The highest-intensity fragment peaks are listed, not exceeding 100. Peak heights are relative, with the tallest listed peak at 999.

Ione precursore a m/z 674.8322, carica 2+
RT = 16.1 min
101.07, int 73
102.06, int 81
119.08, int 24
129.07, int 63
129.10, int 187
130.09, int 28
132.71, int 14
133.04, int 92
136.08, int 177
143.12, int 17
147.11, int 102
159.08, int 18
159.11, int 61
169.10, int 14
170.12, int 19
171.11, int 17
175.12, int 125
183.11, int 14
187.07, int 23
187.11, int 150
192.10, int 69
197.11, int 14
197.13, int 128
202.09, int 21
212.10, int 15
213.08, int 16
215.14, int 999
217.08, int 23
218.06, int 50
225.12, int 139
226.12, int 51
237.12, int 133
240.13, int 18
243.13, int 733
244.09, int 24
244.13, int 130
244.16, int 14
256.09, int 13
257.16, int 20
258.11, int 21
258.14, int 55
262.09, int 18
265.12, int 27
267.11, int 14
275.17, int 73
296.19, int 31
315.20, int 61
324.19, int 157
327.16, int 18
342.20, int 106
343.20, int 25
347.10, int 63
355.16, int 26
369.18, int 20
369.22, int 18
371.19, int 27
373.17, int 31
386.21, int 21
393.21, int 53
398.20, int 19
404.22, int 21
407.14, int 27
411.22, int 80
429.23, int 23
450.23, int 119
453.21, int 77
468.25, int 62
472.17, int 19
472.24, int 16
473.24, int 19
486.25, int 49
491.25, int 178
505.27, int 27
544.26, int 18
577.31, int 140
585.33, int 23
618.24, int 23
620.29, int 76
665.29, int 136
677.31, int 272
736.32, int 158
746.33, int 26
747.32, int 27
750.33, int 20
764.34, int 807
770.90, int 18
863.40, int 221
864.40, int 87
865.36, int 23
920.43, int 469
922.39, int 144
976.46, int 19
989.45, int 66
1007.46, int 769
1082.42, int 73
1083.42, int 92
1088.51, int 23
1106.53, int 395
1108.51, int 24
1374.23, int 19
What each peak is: 147.11: y1 +K; 275.17: y2 +Q; 404.22: y3 +E; 491.25: y4 +S; 620.29: y5 +E; 677.31: y6 +G; 764.34: y7 +S; 863.40: y8 +V; 920.43: y9 +G; 1007.46: y10 +S; 1106.53: y11 +V; 243.13: b2 +EI; 342.20: b3 +V; 429.23: b4 +S; 486.25: b5 +G; 585.33: b6 +V; 129.10: y1-H2O; 130.09: y1-NH3; 257.16: y2-H2O; 258.14: y2-NH3; 386.21: y3-H2O; 473.24: y4-H2O; 746.33: y7-H2O; 747.32: y7-NH3; 989.45: y10-H2O; 225.12: b2-H2O; 324.19: b3-H2O; 411.22: b4-H2O; 468.25: b5-H2O; 102.06: a1; 215.14: a2; 159.08: internal GE-CO; 159.11: internal VS-CO; 169.10: internal VS-H2O; 187.07: internal GE; 187.11: internal VS; 217.08: internal ES; 258.11: internal EQ; 343.20: internal VSGV; 373.17: internal VSGE; 101.07: Imm-Q
Ranking: {"EIVSGVSGESEQK": "almost certain"}
Calculated mass: 1347.6518 Da | Error: -1.4 ppm | Intensity explained: 69% | Species: Homo sapiens | Observed mass: 1347.650 Da | Order not fixed by the main ion series: E1-I2
Apparently also in the isolation window: YTC[Carbamidomethyl]GEAPDYDR [z=2] - 175.12: y1; 265.12: b2; 453.21: y3; 665.29: y5; 736.32: y6; 865.36: y7; 922.39: y8; 1082.42: y9

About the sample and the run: The biological material was derived from Homo sapiens. Sample conditions: run type: fraction series; strain: Hep3B; material: cells; health: hepatocellular carcinoma; method: Q Exactive, data-dependent LC-MS/MS; fraction: fraction 15. Fragmentation technique: HCD.